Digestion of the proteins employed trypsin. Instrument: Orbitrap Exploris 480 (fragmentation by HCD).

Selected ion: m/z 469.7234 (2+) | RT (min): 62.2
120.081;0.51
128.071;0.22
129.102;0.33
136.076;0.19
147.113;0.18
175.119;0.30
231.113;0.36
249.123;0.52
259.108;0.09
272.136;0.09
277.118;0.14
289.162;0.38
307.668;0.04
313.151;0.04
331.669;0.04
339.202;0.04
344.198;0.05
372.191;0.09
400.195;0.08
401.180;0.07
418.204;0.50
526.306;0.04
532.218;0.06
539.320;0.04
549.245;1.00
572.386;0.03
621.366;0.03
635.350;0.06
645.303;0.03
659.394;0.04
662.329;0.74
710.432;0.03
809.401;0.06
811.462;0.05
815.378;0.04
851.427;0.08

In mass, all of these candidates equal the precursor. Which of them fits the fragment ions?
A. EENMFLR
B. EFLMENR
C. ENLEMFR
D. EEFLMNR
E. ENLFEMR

B, peptide EFLMENR.

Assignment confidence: 99%
Explained peaks: y4+ 549.245, y5+ 662.329, a2+ 249.123, imm. F 120.081, y3+ 418.204, y2+ 289.162, y1+ 175.119, b2+ 277.118, b2-H2O+ 259.108, y2-NH3+ 272.136, b3-H2O+ 372.191, y3-H2O+ 400.195, y3-NH3+ 401.180, y6+ 809.401, y4-NH3+ 532.218, y5++ 331.669, y5-NH3+ 645.303